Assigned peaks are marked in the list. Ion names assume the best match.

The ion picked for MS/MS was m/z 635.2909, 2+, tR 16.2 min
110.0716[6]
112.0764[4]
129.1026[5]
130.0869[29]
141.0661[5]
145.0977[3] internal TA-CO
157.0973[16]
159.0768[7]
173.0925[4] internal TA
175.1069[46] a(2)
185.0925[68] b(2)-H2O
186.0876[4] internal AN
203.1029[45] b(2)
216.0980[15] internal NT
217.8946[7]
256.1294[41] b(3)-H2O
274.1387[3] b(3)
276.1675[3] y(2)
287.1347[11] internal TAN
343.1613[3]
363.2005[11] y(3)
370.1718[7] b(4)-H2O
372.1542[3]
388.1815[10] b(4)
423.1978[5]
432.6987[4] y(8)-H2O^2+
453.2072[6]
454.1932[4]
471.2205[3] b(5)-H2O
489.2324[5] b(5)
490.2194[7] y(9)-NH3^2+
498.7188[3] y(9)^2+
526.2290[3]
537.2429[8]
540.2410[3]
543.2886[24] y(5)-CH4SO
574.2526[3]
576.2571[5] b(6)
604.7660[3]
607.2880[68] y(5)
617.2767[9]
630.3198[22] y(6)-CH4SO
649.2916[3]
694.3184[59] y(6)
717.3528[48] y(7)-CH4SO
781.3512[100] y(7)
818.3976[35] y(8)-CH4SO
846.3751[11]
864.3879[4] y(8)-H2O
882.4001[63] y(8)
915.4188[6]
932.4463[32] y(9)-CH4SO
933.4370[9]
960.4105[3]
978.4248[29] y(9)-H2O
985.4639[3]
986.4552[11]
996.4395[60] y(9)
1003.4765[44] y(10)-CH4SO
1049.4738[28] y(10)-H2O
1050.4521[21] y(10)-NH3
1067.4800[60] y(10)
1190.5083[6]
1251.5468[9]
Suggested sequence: TTANTSSPM[Oxidation]STR
Assignment confidence: 99%
Modified residues: oxidation on M9
Elemental formula: C48H84N16O22S
From protein: Uncharacterized protein C11orf24 (C11orf24, Q96F05)
Protein's organism: Homo sapiens

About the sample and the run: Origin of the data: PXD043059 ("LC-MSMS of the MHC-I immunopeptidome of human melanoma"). Organism of origin: Homo sapiens. Digestion enzyme: none used. Instrument = orbitrap.